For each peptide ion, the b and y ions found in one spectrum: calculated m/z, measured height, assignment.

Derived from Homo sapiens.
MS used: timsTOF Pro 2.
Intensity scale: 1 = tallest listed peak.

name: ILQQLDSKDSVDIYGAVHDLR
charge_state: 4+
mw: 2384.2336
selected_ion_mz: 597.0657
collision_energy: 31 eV
mz_array: [320.182,403.230,465.743,483.293,522.285,540.289,579.799,639.357,710.394,711.404,730.362,767.416,837.926,895.439,930.479,1043.563]
intensity_array: [0.593,0.512,0.640,0.849,0.977,1.000,0.674,0.151,0.302,0.140,0.163,0.674,0.140,0.686,0.582,0.244]
ann: ["y5 2+","y3","y8 2+","b4","y9 2+","y4","y10 2+","y5","y6","b6","y13 2+","y7","y15 2+","y16 2+","y8","y9"]

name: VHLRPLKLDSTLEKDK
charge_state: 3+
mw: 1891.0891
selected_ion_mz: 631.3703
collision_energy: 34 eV
mz_array: [237.135,262.140,302.190,350.219,390.235,410.724,422.779,479.321,519.277,536.835,630.875,632.361,687.417,693.896,716.457,733.409,771.946,820.441,828.488,844.552,935.468,957.636,1072.663,1386.784]
intensity_array: [0.196,0.797,1.000,0.094,0.217,0.167,0.188,0.196,0.652,0.449,0.080,0.072,0.159,0.261,0.261,0.094,0.616,0.290,0.087,0.304,0.159,0.667,0.087,0.094]
ann: ["b2","y2","b5 2+","b3","y3","y7 2+","b7 2+","b8 2+","y4","b9 2+","b11 2+","y5","b12 2+","y12 2+","b6","y6","y13 2+","y7","y14 2+","b7","y8","b8","b9","y12"]

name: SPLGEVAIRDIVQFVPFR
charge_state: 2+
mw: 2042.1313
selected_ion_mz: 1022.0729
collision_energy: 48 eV
mz_array: [419.240,518.309,583.309,767.430,1038.558,1525.837,1624.906]
intensity_array: [0.657,0.657,0.714,0.286,1.000,0.286,0.914]
ann: ["y3","y4","b6","b8","b10","b14","b15"]

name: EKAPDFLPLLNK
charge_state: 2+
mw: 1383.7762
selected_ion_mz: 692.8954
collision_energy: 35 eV
mz_array: [261.156,329.182,374.240,426.235,487.324,541.262,584.377,688.330,697.461,801.414,844.529,959.556,1056.609,1127.646,1238.678]
intensity_array: [0.260,1.000,0.468,0.349,0.373,0.243,0.769,0.154,0.249,0.367,0.249,0.237,0.598,0.243,0.059]
ann: ["y2","b3","y3","b4","y4","b5","y5","b6","y6","b7","y7","y8","y9","y10","b11"]

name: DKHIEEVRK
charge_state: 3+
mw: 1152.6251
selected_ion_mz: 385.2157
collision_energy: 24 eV
mz_array: [244.129,266.166,303.214,312.161,330.687,376.682,381.188,387.229,402.282,455.759,494.272,504.267,531.325,623.315,660.367,752.357,773.452,851.426,910.510]
intensity_array: [0.063,0.138,0.069,0.127,0.177,0.063,0.454,0.186,0.464,0.428,0.039,0.132,0.597,0.238,1.000,0.043,0.281,0.071,0.035]
ann: ["b2","y4 2+","y2","b5 2+","y5 2+","b6 2+","b3","y6 2+","y3","y7 2+","b4","b8 2+","y4","b5","y5","b6","y6","b7","y7"]

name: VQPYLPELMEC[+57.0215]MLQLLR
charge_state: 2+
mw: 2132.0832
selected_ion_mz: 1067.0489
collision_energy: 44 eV
mz_array: [601.334,933.501,1193.584,1306.668,1532.763,1645.847]
intensity_array: [0.294,0.353,1.000,0.706,0.353,0.706]
ann: ["b5","y7","y9","y10","y12","y13"]

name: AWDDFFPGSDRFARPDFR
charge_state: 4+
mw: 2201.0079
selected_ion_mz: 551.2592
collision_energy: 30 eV
mz_array: [258.124,322.187,532.791,534.267,633.821,662.331,690.368,710.858,908.474]
intensity_array: [0.241,0.126,0.736,0.115,0.368,0.149,1.000,0.575,0.299]
ann: ["b2","y2","y8 2+","y4","y10 2+","y11 2+","y5","y12 2+","y7"]